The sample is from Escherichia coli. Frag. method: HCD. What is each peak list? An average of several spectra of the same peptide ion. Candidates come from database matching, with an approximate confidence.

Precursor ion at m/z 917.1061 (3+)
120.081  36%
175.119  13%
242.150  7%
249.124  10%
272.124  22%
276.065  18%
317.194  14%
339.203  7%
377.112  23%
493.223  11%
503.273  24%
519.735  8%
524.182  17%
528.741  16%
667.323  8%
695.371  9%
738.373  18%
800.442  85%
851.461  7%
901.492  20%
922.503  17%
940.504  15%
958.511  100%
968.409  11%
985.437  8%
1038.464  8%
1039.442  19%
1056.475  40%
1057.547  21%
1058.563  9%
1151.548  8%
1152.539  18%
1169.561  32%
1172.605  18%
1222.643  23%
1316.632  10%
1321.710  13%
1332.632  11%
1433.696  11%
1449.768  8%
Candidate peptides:
#1 QISHFAADDAIFTC[+57.0215]DVGTPTVWAAR [99%]
Mods: carbamidomethylation on C14
Molecular formula: C122H181N33O38S
Monoisotopic mass: 2748.2966 Da
Explained intensity: 83%
Bonds covered: 13 of 24
Protein match: Pyruvate dehydrogenase [ubiquinone] (poxB, P07003)
Protein positions: 365-389
Protein's organism: Escherichia coli
Ion assignments: 175.119 = y1 | 317.194 = y3 | 503.273 = y4 | 800.442 = y7 | 901.492 = y8 | 958.511 = y9 | 1172.605 = y11 | 1332.632 = y12 | 1433.696 = y13 | 242.150 = b2 | 985.437 = b9 | 493.223 = b9++ | 1056.475 = b10 | 528.741 = b10++ | 1169.561 = b11 | 1316.632 = b12 | 940.504 = y9-H2O | 667.323 = b6-NH3 | 968.409 = b9-NH3 | 1038.464 = b10-H2O | 1039.442 = b10-NH3 | 519.735 = b10-H2O++ | 1151.548 = b11-H2O | 1152.539 = b11-NH3 | 249.124 = int FT | 272.124 = int DVG | 276.065 = int C[+57.0215]D | 377.112 = int TC[+57.0215]D | 524.182 = int FTC[+57.0215]D | 120.081 = imm F